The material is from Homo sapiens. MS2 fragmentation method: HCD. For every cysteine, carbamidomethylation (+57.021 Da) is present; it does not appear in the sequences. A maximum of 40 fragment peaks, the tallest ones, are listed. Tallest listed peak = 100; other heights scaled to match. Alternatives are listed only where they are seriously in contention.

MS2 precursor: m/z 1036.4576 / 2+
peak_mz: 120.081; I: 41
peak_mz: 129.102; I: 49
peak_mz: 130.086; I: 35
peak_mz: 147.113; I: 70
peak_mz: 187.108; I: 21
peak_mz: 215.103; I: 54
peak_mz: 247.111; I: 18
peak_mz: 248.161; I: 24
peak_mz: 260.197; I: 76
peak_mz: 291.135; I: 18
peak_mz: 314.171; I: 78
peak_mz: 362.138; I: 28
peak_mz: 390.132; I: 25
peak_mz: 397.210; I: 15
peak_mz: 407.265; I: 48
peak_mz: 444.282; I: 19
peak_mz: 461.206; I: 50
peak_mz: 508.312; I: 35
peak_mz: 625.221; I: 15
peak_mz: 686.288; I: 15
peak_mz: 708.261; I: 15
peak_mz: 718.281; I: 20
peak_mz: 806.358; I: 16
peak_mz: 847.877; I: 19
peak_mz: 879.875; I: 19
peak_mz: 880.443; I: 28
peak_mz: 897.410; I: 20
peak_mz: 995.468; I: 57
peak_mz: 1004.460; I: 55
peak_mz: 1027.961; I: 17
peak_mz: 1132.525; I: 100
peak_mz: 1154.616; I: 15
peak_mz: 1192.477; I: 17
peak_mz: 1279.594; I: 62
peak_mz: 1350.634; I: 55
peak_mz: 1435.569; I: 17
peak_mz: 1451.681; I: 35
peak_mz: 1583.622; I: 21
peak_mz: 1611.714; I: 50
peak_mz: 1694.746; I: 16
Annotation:
- y1+, 147.113
- y2+, 260.197
- y3+, 407.265
- y4+, 508.312
- y7+, 880.443
- y8+, 995.468
- y9+, 1132.525
- y10+, 1279.594
- y11+, 1350.634
- y12+, 1451.681
- y13+, 1611.714
- y13++, 806.358
- y14++, 879.875
- b2+, 215.103
- b3+, 314.171
- b4+, 461.206
- b10+, 1192.477
- b12+, 1435.569
- b12++, 718.281
- y1-H2O+, 129.102
- y1-NH3+, 130.086
- y14-CH4SO+, 1694.746
- y14-CH4SO++, 847.877
- b4-CH4SO+, 397.210
- a2+, 187.108
- parent-CH4SO++, 1004.460
- int(VM(+15.99)), 247.111
- int(DVM(+15.99)), 362.138
- imm. F, 120.081
Candidates, best first:
- VDVM(+15.99)CTAFHDNEETFLK 99%
PTMs: oxidation on M4 | Elemental formula: C89H134N22O31S2 | Calculated mass: 2070.9027 Da | Bonds covered: 14 of 16 | From protein: Albumin (ALB, P02768)